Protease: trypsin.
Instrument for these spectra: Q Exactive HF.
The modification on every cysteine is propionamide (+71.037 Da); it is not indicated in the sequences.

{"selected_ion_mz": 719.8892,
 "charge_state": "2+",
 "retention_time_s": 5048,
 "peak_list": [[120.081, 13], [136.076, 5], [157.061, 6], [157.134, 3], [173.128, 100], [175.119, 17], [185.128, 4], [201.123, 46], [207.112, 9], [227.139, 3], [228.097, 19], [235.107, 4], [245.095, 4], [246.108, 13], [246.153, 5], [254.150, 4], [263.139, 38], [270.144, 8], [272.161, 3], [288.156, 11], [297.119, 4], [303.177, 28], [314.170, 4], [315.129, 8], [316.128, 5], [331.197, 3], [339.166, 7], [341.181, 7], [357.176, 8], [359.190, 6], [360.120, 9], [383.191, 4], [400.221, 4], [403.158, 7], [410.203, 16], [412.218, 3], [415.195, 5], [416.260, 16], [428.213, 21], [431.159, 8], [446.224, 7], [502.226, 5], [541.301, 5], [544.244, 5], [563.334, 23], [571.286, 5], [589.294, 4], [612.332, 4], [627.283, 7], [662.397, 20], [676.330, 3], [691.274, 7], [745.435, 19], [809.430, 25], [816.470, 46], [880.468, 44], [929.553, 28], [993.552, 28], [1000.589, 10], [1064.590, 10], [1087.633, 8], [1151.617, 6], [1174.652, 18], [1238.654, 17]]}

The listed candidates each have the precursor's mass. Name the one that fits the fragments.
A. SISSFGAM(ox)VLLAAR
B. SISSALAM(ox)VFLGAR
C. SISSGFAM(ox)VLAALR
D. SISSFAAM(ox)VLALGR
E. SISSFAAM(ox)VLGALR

B.

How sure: firm
Fragment assignments: 175.119 y1, 246.153 y2, 303.177 y3, 416.260 y4, 563.334 y5, 662.397 y6, 809.430 y7, 880.468 y8, 993.552 y9, 1064.590 y10, 1151.617 y11, 1238.654 y12, 201.123 b2, 288.156 b3, 446.224 b5, 745.435 y7-64, 816.470 y8-64, 929.553 y9-64, 1000.589 y10-64, 1174.652 y12-64, 270.144 b3-18, 357.176 b4-18, 428.213 b5-18, 541.301 b6-18, 612.332 b7-18, 173.128 a2, 157.134 internal AL-28, 185.128 internal AL, 228.097 internal SSA-18, 246.108 internal SSA, 254.150 internal SAL-18, 272.161 internal SAL, 359.190 internal ISSA, 120.081 immonium F